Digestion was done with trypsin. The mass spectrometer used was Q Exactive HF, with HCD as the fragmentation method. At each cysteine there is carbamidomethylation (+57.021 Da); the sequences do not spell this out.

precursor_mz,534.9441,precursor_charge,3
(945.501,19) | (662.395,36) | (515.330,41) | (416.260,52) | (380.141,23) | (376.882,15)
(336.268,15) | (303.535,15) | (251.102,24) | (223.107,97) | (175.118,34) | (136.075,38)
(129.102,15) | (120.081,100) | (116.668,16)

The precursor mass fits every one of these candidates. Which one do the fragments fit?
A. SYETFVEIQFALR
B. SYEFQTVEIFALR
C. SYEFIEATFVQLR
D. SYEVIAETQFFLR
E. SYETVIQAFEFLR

C, sequence SYEFIEATFVQLR.

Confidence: 0.99
Fragment annotation: 120.081 = imm F, 136.075 = imm Y, 175.118 = y1, 223.107 = a2, 251.102 = b2, 380.141 = b3, 416.260 = y3, 515.330 = y4, 662.395 = y5